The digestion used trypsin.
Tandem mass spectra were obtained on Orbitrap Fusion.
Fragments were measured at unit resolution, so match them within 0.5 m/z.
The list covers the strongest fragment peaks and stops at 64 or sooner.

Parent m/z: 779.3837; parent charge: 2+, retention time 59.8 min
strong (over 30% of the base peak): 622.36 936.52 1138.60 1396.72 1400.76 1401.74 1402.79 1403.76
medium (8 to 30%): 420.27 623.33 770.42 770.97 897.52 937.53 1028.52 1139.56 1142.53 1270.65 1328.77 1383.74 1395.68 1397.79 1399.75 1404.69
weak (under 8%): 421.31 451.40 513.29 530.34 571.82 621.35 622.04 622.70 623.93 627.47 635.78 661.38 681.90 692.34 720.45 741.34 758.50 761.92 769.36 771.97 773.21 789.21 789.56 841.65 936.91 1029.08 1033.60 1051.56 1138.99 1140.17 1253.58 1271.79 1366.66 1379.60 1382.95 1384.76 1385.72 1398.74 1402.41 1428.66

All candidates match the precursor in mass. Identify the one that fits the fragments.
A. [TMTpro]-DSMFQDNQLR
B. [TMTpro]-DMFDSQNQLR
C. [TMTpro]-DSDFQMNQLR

Choice C ([TMTpro]-DSDFQMNQLR).

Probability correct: 99%
Interpreted peaks: b1+ 420.27, b1+ M+1 421.31, y4-NH3+ 513.29, y4+ 530.34, b3+ 622.36, y5+ 661.38, a4+ 741.34, b4+ 769.36, parent-H2O++ 770.42, y6+ 789.56, b5+ 897.52, y7+ 936.52, b6+ 1028.52, y8-H2O+ 1033.60, y8+ 1051.56, y9+ 1138.60, b7+ 1142.53, b8-NH3+ 1253.58, b8+ 1270.65, b8+ M+1 1271.79, b9-NH3+ 1366.66, b9+ 1383.74, b9+ M+1 1384.76